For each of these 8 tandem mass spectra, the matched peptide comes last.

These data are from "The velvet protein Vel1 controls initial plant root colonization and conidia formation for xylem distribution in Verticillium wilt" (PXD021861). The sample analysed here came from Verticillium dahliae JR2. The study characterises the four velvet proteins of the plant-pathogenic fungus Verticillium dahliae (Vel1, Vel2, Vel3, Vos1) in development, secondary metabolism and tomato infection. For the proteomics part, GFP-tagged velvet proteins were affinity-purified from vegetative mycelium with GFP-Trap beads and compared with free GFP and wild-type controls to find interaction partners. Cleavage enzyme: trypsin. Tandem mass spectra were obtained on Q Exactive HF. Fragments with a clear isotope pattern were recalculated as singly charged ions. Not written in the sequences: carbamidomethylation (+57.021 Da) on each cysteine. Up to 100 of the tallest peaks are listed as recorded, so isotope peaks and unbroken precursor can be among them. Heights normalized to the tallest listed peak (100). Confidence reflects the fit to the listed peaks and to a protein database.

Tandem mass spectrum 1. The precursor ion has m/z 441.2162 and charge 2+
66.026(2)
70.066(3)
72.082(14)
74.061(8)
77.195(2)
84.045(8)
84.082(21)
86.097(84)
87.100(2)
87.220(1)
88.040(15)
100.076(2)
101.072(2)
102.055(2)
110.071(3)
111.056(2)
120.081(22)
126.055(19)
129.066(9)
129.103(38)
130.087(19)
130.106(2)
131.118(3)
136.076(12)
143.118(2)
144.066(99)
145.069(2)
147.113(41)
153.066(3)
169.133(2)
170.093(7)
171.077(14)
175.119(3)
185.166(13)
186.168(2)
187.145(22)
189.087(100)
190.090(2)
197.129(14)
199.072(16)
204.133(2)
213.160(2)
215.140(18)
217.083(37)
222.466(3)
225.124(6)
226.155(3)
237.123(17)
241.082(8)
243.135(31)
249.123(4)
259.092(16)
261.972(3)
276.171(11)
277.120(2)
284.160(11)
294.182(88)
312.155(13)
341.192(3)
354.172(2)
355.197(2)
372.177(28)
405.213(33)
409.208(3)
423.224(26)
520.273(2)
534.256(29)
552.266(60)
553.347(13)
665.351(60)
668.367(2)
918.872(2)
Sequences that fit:
1. DTLEEFK, probability 99%
Peaks accounted for: 74.061: T immonium | 84.045: E-H2O immonium | 84.082: K-NH3 immonium | 86.097: L/I immonium | 87.100: L/I immonium 13C | 88.040: a1 | 102.055: E immonium | 120.081: F immonium | 129.103: y1-H2O | 130.087: y1-NH3 | 130.106: y1-H2O 13C | 147.113: y1 | 187.145: internal TL-CO | 189.087: a2 | 190.090: a2 13C | 197.129: internal TL-H2O | 199.072: b2-H2O | 215.140: internal TL | 217.083: b2 | 225.124: internal LE-H2O | 241.082: internal EE-H2O | 243.135: internal LE | 249.123: internal EF-CO | 259.092: internal EE | 276.171: y2-H2O | 277.120: internal EF | 294.182: y2 | 312.155: b3-H2O | 372.177: internal LEE | 405.213: y3-H2O | 423.224: y3 | 534.256: y4-H2O | 552.266: y4 | 665.351: y5

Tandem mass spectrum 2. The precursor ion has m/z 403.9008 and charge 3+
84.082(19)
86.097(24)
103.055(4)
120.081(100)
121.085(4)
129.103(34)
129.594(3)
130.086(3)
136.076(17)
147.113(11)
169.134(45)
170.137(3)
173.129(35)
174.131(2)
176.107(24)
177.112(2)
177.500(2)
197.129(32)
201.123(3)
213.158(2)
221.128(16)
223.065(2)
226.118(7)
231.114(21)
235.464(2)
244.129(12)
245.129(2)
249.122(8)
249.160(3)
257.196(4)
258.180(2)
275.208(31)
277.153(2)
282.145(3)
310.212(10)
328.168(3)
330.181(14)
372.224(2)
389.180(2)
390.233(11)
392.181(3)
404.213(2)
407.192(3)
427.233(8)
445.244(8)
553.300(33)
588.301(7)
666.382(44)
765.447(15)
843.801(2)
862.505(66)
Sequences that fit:
1. FTVPVLYDKK, probability 99%
Species: Verticillium dahliae
Peaks accounted for: 84.082: K-NH3 immonium | 86.097: L/I immonium | 120.081: F immonium | 121.085: F immonium 13C | 129.103: y1-H2O | 129.594: y2-NH3 2+ | 130.086: y1-NH3 | 136.076: Y immonium | 147.113: y1 | 169.134: internal VP-CO | 170.137: internal VP-CO 13C | 173.129: internal TV-CO | 174.131: internal TV-CO 13C | 197.129: internal VP | 201.123: internal TV | 213.158: internal VL | 221.128: a2 | 231.114: b2-H2O | 244.129: internal DK | 249.122: b2 | 257.196: y2-H2O | 258.180: y2-NH3 | 275.208: y2 | 277.153: y4 2+ | 310.212: internal PVL | 330.181: b3-H2O | 372.224: y3-H2O | 390.233: y3 | 392.181: internal LYD | 407.192: internal YDK | 427.233: b4-H2O | 445.244: b4 | 553.300: y4 | 588.301: internal PVLYD | 666.382: y5 | 765.447: y6 | 862.505: y7

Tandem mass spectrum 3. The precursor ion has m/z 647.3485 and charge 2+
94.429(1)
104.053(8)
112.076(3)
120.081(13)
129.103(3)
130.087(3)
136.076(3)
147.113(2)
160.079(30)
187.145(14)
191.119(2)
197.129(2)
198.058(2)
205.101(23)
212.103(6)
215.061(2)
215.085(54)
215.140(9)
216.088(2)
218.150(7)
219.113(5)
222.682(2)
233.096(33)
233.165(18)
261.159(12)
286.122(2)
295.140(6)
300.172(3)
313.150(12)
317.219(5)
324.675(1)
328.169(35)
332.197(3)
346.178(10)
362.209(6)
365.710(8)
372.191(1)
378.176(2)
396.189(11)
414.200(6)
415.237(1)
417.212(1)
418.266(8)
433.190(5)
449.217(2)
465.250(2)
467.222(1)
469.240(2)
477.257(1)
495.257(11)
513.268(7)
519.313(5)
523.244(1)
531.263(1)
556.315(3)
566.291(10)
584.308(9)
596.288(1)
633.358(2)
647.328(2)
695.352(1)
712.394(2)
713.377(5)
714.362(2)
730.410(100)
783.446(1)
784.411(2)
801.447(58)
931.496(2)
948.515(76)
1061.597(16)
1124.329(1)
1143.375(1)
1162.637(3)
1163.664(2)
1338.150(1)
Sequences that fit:
1. MTIFAPNTTVAK, probability 99%
Peaks accounted for: 104.053: M immonium | 120.081: F immonium | 129.103: y1-H2O | 130.087: y1-NH3 | 147.113: y1 | 187.145: internal TI-CO | 191.119: internal FA-CO | 197.129: internal TI-H2O | 205.101: a2 | 212.103: internal PN | 215.085: b2-H2O | 215.140: internal TI | 216.088: b2-H2O 13C | 218.150: y2 | 219.113: internal FA | 233.096: b2 | 233.165: internal IF-CO | 261.159: internal IF | 295.140: internal PNT-H2O | 313.150: internal PNT | 317.219: y3 | 328.169: b3-H2O | 332.197: internal IFA | 346.178: b3 | 362.209: internal TIF | 365.710: y7 2+ | 414.200: internal PNTT | 418.266: y4 | 513.268: internal PNTTV | 519.313: y5 | 584.308: internal PNTTVA | 633.358: y6 | 712.394: y7-H2O | 713.377: y7-NH3 | 730.410: y7 | 784.411: y8-NH3 | 801.447: y8 | 931.496: y9-NH3 | 948.515: y9 | 1061.597: y10 | 1162.637: y11

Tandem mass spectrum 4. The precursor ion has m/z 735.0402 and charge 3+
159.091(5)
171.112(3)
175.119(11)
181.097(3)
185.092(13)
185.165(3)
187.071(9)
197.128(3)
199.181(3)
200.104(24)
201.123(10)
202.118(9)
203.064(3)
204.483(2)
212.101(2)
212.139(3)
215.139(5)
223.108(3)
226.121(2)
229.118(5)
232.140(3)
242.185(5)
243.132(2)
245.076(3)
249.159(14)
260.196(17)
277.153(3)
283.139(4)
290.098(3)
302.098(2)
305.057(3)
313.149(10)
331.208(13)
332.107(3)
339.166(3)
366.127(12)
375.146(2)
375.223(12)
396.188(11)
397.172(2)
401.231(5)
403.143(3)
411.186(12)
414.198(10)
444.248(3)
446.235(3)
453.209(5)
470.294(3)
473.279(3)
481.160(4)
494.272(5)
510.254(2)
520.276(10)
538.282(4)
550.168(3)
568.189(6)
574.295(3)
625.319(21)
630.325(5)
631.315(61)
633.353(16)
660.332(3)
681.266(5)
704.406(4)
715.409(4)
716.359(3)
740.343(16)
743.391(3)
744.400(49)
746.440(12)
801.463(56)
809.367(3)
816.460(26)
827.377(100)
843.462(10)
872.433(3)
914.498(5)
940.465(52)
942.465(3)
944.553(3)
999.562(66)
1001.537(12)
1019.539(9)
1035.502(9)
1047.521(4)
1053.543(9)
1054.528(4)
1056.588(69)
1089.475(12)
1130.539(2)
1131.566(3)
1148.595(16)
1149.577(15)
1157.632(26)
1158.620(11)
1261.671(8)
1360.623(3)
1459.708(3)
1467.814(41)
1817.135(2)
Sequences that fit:
1. KDSLWQSEDLSAVIGQDVGR, probability 98%
Peaks accounted for: 159.091: W immonium | 175.119: y1 | 226.121: b2-H2O | 232.140: y2 | 313.149: b3-H2O | 331.208: y3 | 444.248: b4 | 446.235: y4 | 574.295: y5 | 630.325: b5 | 631.315: y6 | 744.400: y7 | 843.462: y8 | 914.498: y9 | 1001.537: y10 | 1089.475: b9 | 1360.623: b12 | 1459.708: b13

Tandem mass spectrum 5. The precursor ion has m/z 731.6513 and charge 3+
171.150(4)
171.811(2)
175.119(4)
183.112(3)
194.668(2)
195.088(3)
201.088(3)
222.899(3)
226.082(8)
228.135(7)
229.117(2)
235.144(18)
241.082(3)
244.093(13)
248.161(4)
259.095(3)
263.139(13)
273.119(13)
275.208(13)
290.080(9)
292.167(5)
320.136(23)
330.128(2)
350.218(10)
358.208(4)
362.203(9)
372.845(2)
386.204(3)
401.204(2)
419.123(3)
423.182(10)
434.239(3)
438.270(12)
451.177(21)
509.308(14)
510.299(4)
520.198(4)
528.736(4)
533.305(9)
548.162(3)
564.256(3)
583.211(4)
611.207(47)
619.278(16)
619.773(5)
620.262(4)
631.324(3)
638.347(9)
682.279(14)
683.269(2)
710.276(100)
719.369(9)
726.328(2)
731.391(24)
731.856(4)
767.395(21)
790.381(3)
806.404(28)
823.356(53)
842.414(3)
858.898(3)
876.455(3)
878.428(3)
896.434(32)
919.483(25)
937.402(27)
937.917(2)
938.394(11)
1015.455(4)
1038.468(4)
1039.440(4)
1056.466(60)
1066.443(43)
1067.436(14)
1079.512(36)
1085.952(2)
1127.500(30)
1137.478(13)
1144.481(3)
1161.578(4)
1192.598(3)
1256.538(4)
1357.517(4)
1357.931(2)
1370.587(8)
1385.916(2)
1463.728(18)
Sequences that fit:
1. (pyro)-QAHMCVLNEACEEEAYKK, probability 99%
Species: Verticillium dahliae
Peaks accounted for: 201.088: internal EA | 226.082: internal NE-H2O | 228.135: internal LN | 244.093: internal NE | 275.208: y2 | 290.080: internal CE | 292.167: internal YK | 320.136: b3 | 330.128: internal EEA | 419.123: internal CEE | 423.182: a4 | 438.270: y3 | 451.177: b4 | 509.308: y4 | 528.736: y8 2+ | 548.162: internal CEEE | 564.256: y9 2+ | 583.211: a5 | 611.207: b5 | 620.262: y10-NH3 2+ | 638.347: y5 | 682.279: a6 | 710.276: b6 | 767.395: y6 | 823.356: b7 | 878.428: y7-H2O | 896.434: y7 | 937.402: b8 | 1039.440: y8-NH3 | 1056.466: y8 | 1066.443: b9 | 1127.500: y9 | 1137.478: b10 | 1256.538: y10 | 1370.587: y11

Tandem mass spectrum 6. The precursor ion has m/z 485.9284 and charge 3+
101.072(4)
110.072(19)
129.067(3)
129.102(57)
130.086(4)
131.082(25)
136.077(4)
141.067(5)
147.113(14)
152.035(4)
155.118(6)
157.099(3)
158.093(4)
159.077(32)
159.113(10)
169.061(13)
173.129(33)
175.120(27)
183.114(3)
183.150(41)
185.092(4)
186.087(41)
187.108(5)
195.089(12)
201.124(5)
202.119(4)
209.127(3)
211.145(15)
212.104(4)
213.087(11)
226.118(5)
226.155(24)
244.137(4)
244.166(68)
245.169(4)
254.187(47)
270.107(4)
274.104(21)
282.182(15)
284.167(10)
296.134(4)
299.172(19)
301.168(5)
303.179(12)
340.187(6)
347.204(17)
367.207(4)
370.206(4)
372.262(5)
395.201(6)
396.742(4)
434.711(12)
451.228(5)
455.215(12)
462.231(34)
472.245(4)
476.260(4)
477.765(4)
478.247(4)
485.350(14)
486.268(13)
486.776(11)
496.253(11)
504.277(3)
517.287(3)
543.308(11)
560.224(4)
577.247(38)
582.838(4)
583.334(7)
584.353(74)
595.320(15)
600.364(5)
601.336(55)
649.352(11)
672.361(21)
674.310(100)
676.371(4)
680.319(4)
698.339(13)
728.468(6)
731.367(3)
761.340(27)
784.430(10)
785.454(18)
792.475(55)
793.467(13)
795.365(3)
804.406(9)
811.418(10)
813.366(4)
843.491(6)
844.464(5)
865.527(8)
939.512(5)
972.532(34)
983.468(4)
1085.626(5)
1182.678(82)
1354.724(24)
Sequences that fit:
1. TGDPIEDKDIKPK, probability 99%
Peaks accounted for: 129.102: y1-H2O | 130.086: y1-NH3 | 131.082: a2 | 141.067: b2-H2O | 147.113: y1 | 159.077: b2 | 226.155: y2-H2O | 244.166: y2 | 245.169: y2 13C | 270.107: internal GDP | 274.104: b3 | 340.187: internal PIE | 372.262: y3 | 455.215: internal DPIE | 477.765: y8-H2O 2+ | 543.308: y9 2+ | 582.838: y10-H2O 2+ | 583.334: y10-NH3 2+ | 600.364: y5 | 649.352: y11 2+ | 698.339: internal PIEDKD | 728.468: y6 | 843.491: y7 | 972.532: y8 | 1085.626: y9 | 1182.678: y10 | 1354.724: y12

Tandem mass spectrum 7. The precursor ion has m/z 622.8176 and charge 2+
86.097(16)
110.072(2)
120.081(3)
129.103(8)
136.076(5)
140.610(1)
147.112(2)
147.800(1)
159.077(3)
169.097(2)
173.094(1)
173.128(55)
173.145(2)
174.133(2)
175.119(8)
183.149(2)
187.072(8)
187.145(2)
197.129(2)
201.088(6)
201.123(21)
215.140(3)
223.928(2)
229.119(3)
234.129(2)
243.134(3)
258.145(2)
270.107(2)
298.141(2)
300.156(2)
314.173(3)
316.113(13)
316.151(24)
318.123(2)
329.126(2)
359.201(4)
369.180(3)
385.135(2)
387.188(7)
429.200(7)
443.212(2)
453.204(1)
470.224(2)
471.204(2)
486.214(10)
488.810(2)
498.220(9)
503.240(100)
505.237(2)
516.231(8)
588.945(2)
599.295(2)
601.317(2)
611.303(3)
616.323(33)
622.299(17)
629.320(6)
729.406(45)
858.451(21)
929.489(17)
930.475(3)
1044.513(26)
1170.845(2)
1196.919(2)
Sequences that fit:
1. SLDAELIPACR, probability 99%
Peaks accounted for: 86.097: L/I immonium | 159.077: internal DA-CO | 169.097: internal PA | 173.094: internal AE-CO | 173.128: a2 | 174.133: a2 13C | 175.119: y1 | 187.072: internal DA | 201.088: internal AE | 201.123: b2 | 215.140: internal EL-CO | 229.119: internal LD | 243.134: internal EL | 298.141: b3-H2O | 300.156: y5-NH3 2+ | 314.173: internal AEL | 316.113: internal DAE | 316.151: b3 | 318.123: y2-NH3 | 329.126: internal PAC | 369.180: b4-H2O | 387.188: b4 | 429.200: internal LDAE | 486.214: y4-NH3 | 498.220: b5-H2O | 503.240: y4 | 516.231: b5 | 599.295: y5-NH3 | 601.317: a6 | 611.303: b6-H2O | 616.323: y5 | 629.320: b6 | 729.406: y6 | 858.451: y7 | 929.489: y8 | 1044.513: y9

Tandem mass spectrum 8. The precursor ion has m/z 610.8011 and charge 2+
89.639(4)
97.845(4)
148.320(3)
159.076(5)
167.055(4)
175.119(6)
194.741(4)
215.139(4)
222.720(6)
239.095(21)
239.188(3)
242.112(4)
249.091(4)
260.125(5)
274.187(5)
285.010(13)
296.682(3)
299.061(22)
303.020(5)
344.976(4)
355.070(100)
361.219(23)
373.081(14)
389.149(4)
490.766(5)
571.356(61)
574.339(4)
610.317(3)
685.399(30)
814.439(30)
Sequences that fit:
1. TGTM(ox)ENPISVR, probability 99%
Species: Verticillium dahliae
Peaks accounted for: 159.076: b2 | 175.119: y1 | 242.112: b3-H2O | 249.091: internal TM(ox) | 260.125: b3 | 274.187: y2 | 361.219: y3 | 389.149: b4-H2O | 571.356: y5 | 685.399: y6 | 814.439: y7